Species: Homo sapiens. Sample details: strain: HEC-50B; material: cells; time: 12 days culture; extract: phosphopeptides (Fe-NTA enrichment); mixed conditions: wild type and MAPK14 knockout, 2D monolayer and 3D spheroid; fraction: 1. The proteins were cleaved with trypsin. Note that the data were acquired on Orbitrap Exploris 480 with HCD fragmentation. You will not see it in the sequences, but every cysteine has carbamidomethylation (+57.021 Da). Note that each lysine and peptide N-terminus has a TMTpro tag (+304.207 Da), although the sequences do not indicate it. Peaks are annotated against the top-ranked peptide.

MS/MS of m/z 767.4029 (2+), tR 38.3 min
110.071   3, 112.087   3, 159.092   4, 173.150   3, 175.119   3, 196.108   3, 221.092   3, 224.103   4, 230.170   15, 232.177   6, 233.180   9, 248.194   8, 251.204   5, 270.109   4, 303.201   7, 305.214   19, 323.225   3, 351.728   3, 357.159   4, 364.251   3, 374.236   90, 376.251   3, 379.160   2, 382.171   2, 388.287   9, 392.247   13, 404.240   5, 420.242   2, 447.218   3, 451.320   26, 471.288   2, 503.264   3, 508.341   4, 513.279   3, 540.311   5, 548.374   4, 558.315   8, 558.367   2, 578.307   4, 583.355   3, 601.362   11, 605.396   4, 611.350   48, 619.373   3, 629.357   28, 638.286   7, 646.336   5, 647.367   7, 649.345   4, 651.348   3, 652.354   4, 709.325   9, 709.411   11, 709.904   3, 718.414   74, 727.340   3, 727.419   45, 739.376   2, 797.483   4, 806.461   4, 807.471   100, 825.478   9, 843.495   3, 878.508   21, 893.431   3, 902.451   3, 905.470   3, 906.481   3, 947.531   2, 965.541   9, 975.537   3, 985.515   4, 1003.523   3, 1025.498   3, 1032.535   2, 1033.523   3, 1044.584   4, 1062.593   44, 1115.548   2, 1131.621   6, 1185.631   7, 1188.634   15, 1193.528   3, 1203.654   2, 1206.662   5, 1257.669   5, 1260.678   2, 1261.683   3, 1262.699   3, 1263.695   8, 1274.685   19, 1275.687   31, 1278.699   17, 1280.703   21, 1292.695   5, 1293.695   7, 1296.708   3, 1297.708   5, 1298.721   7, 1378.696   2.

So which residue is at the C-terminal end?
It is lysine (K).

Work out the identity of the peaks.
451.320,y1+
611.350,y2+
807.471,y4+
404.240,y4++
878.508,y5+
965.541,y6+
1062.593,y7+
727.340,b4+
947.531,y6-H2O+
1044.584,y7-H2O+
471.288,b2-H3PO4+
558.315,b3-H3PO4+
638.286,b3-H2O+
629.357,b4-H3PO4+
709.325,b4-H2O+
825.478,b6-H3PO4+
985.515,b7-H3PO4+
718.414,precursor-H3PO4++
357.159,PVC internal
305.214,intact tag

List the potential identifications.
1. S[Phospho]PSAPVCK	99%

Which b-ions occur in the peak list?
b4.